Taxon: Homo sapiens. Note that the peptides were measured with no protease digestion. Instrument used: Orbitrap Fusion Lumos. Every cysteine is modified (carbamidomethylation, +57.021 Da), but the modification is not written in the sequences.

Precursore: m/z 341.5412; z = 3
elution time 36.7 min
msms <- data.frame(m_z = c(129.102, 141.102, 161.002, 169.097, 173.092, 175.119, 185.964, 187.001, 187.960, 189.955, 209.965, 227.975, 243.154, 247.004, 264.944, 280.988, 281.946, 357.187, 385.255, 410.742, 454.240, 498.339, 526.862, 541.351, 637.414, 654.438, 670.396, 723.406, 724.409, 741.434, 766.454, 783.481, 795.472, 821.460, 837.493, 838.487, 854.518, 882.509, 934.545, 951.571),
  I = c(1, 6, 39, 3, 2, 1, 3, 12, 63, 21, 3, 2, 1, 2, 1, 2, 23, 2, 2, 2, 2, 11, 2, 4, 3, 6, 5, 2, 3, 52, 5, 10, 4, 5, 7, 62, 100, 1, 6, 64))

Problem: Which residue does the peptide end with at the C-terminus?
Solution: L/I, that is, leucine or isoleucine.

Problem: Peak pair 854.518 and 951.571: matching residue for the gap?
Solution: A difference of 97.053 is observed; it matches proline (P), residue mass 97.053.

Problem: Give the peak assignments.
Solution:
498.339  y4
654.438  y5 +R
783.481  y6 +E
854.518  y7 +A
951.571  y8 +P
169.097  b2 +AP
637.414  y5-NH3
766.454  y6-NH3
837.493  y7-NH3
934.545  y8-NH3
141.102  a2
357.187  int(AER)
454.240  int(PAER)

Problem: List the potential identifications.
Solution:
  APAERPLRL | 99%

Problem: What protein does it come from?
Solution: Capping protein, Arp2/3 and myosin-I linker protein 2 (CARMIL2, Q6F5E8), residues 1370 to 1378.